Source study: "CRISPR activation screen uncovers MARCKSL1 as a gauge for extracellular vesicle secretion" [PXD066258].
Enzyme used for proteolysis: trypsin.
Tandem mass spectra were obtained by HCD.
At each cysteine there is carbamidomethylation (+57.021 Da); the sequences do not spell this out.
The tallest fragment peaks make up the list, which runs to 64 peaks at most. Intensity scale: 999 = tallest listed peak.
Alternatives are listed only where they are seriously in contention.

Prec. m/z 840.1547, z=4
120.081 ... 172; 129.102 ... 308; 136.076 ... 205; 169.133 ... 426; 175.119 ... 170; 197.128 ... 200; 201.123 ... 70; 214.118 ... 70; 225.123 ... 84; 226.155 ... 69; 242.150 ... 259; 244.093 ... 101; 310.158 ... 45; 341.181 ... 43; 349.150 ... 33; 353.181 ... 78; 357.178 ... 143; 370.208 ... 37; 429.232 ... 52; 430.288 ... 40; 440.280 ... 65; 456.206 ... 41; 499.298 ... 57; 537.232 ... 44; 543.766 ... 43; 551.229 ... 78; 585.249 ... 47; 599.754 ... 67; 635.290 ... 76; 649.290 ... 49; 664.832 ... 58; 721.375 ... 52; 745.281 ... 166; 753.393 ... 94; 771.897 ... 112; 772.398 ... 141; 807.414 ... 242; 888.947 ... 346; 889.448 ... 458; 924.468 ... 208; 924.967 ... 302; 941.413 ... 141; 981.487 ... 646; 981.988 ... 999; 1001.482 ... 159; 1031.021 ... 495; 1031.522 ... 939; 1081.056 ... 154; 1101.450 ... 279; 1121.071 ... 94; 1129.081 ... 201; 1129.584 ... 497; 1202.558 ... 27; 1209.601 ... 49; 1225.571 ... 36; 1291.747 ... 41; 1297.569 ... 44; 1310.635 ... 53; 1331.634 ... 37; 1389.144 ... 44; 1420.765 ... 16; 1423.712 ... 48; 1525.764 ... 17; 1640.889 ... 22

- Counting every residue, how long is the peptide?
  29 residues long.

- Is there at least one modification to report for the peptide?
  No reportable modification.

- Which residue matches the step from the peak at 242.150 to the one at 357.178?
  The peaks are 115.028 apart, matching aspartate (D) with residue mass 115.027.

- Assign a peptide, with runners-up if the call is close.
  LQDPKDDECPVVNAYATLIENDSNPEVRR (confident, 99%)

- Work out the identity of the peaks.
  136.076: imm(Y); 169.133: int PV-CO; 175.119: y_1; 197.128: int PV; 214.118: int VN; 225.123: b_2-NH3; 226.155: int PK; 242.150: b_2; 244.093: int QD; 341.181: int DPK; 349.150: int NAY; 357.178: b_3; 429.232: y_7++; 430.288: y_3; 456.206: int DPKD; 543.766: y_9++; 551.229: b_9++; 585.249: int PKDDE; 599.754: b_10++; 649.290: b_11++; 664.832: y_11++; 721.375: y_12++; 745.281: int PKDDEC; 753.393: y_6-NH3; 771.897: y_13++; 772.398: y_13++ iso1; 807.414: y_14++; 888.947: y_15++; 889.448: y_15++ iso1; 924.468: y_16++; 924.967: y_16++ iso1; 941.413: b_8; 981.487: y_17++; 981.988: y_17++ iso1; 1031.021: y_18++; 1031.522: y_18++ iso1; 1101.450: b_9; 1129.081: y_20++; 1129.584: y_20++ iso1; 1297.569: b_11; 1310.635: y_11-H2O; 1525.764: y_13-NH3

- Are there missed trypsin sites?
  2, namely after K5 and R28.

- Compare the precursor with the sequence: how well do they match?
  m/z (calc) = 840.1559; error = -1.4 ppm.